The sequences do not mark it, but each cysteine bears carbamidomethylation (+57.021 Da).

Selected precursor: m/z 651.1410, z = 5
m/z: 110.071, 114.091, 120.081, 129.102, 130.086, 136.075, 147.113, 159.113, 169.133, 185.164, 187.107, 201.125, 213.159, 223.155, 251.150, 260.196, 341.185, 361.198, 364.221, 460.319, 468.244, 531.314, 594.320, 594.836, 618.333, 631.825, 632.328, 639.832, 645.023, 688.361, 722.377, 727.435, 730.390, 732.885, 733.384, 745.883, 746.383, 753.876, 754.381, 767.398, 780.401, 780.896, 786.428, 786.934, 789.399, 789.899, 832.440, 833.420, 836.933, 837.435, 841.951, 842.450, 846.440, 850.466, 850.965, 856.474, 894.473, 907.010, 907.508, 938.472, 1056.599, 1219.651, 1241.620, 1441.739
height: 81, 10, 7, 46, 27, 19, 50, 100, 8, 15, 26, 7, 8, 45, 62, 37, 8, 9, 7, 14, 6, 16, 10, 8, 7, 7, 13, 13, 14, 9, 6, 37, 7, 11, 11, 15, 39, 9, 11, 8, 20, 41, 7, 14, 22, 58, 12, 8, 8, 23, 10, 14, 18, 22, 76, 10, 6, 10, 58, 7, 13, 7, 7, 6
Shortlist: {"SVVLM[+15.9949]SHLGRPDGVPMPDKYSLEPVAAELK": "85%"}
Formula: C144H235N37O44S2
Calculated monoisotopic mass: 3250.6730 Da
Intensity explained: 42%
From protein: Phosphoglycerate kinase 1 (Pgk1, P09411)
Location: 57-86
Protein's organism: Mus musculus
Measured neutral mass: 3250.669 Da
Stretches of unproven order: S1-V2, V3-V14, P15-K19, S21-L22, P24-V25, A26-E28
Peak annotations: 147.113 = y1 | 260.196 = y2 | 531.314 = y5 | 727.435 = y7 | 364.221 = y7²⁺ | 856.474 = y8 | 1056.599 = y10 | 1219.651 = y11 | 894.473 = y16²⁺ | 187.107 = b2 | 732.885 = b14²⁺ | 129.102 = y1-H2O | 130.086 = y1-NH3 | 836.933 = y15-H2O²⁺ | 837.435 = y15-NH3²⁺ | 159.113 = a2 | 341.185 = int PDK | 468.244 = int PVAAE | 110.071 = imm. H | 136.075 = imm. Y | 733.384 = b14²⁺ isotope

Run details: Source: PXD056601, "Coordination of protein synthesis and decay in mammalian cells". The sample is from Mus musculus. Digestion was done with trypsin. Instrument used: Orbitrap Exploris 480. Fragmentation used: HCD.